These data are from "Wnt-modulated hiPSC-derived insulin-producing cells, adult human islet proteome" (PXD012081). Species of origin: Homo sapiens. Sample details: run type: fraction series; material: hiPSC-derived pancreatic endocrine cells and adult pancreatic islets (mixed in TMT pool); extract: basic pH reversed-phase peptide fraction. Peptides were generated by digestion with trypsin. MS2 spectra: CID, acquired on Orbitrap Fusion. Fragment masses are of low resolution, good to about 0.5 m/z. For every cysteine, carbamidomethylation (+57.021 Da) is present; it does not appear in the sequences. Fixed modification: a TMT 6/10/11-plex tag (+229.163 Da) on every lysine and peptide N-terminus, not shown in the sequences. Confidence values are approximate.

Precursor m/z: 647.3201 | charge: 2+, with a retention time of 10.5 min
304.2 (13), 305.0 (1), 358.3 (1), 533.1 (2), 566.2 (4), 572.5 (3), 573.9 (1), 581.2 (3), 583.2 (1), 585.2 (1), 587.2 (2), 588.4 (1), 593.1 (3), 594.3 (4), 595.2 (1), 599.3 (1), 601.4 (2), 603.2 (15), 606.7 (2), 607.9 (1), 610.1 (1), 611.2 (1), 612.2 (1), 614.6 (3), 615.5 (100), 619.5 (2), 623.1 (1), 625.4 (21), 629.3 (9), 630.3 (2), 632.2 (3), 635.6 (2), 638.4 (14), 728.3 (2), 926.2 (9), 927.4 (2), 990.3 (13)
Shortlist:
  QLQEM[+15.9949]DER - 98%
PTMs: oxidation on M5; Theoretical neutral mass: 1292.6234 Da; Precursor mass error: +1.8 ppm; Backbone bonds with an ion: 2 of 7; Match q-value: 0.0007; Taxon: Homo sapiens; Measured neutral mass: 1292.626 Da; Stretches of unproven order: Q1-E4, M5-D6, E7-R8
Labelled peaks:
304.2 13 y2
305.0 1 n/a
358.3 1 n/a
533.1 2 n/a
566.2 4 y4
572.5 3 n/a
573.9 1 n/a
581.2 3 b3-H2O
583.2 1 n/a
585.2 1 n/a
587.2 2 n/a
588.4 1 n/a
593.1 3 n/a
594.3 4 n/a
595.2 1 n/a
599.3 1 n/a
601.4 2 n/a
603.2 15 n/a
606.7 2 n/a
607.9 1 n/a
610.1 1 n/a
611.2 1 n/a
612.2 1 n/a
614.6 3 n/a
615.5 100 n/a
619.5 2 n/a
623.1 1 n/a
625.4 21 n/a
629.3 9 n/a
630.3 2 n/a
632.2 3 n/a
635.6 2 n/a
638.4 14 precursor-H2O++
728.3 2 b4
926.2 9 n/a
927.4 2 n/a
990.3 13 b6